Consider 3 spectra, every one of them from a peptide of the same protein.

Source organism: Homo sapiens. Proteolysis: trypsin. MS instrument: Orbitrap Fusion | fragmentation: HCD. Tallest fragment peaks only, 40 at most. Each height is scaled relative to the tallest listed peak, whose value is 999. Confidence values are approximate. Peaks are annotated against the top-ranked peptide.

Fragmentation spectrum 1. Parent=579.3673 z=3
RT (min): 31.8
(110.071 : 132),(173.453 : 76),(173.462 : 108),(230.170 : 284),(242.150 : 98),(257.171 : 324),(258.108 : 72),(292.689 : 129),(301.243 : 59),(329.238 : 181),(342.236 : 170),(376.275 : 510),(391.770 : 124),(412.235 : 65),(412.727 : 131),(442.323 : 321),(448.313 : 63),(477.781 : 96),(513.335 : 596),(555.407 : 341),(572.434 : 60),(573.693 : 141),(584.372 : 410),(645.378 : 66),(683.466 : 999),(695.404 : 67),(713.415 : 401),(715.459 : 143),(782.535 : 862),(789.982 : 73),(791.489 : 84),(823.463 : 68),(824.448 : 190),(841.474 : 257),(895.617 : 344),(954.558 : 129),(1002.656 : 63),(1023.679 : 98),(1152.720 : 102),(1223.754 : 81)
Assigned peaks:
376.275	y(1)
513.335	y(2)
257.171	y(2)++
584.372	y(3)
292.689	y(3)++
713.415	y(4)
841.474	y(5)
954.558	y(6)
477.781	y(6)++
329.238	b(1)
442.323	b(2)
555.407	b(3)
683.466	b(4)
782.535	b(5)
895.617	b(6)
1023.679	b(7)
1152.720	b(8)
1223.754	b(9)
695.404	y(4)-H2O
823.463	y(5)-H2O
824.448	y(5)-NH3
412.235	y(5)-H2O++
412.727	y(5)-NH3++
301.243	a(1)
573.693	parent-NH3+++
242.150	int(LQ)
258.108	int(QE)
110.071	imm H
230.170	cleaved tag
Leading candidate: (tmt)-VLLQVLQEAHK(tmt), near certain

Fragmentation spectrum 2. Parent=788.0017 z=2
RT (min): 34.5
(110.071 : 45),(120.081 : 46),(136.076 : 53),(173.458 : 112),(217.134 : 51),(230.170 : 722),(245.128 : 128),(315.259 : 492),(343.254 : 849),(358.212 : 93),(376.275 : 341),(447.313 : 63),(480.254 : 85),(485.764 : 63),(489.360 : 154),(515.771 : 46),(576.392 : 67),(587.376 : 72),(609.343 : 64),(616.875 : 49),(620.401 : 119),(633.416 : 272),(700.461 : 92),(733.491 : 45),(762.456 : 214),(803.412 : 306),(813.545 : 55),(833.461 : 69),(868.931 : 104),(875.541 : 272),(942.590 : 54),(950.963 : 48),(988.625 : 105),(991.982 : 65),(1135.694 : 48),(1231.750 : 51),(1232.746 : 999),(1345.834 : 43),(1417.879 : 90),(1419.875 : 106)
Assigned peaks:
376.275	y(1)
489.360	y(2)
576.392	y(3)
633.416	y(4)
762.456	y(5)
875.541	y(6)
988.625	y(7)
1135.694	y(8)
1232.746	y(9)
616.875	y(9)++
343.254	b(1)
587.376	b(3)
700.461	b(4)
813.545	b(5)
942.590	b(6)
315.259	a(1)
217.134	int(PF-CO)
245.128	int(PF)
358.212	int(PFI)
120.081	imm F
230.170	cleaved tag
Leading candidate: (tmt)-IPFILEGSLK(tmt), near certain

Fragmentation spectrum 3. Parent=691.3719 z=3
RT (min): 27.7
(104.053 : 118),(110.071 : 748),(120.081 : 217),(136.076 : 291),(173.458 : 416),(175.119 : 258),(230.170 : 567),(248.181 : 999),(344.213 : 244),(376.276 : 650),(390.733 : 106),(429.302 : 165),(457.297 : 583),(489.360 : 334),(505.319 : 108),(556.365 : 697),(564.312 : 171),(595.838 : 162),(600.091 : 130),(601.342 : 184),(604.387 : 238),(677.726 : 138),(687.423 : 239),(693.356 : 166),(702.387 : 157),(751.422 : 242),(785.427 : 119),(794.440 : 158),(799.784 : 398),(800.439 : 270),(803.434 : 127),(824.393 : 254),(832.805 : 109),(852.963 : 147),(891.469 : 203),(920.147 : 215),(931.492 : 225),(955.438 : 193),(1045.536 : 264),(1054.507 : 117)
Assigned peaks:
376.276	y(1)
489.360	y(2)
604.387	y(3)
751.422	y(4)
601.342	b(3)
702.387	b(4)
803.434	b(5)
931.492	b(6)
1045.536	b(7)
687.423	y(4)-CH4SO
785.427	b(5)-H2O
104.053	imm M
136.076	imm Y
230.170	cleaved tag
Leading candidate: (tmt)-EIETTQNYLM(ox)DIK(tmt), near certain

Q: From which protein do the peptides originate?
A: Sperm-associated antigen 17 (SPAG17, Q6Q759).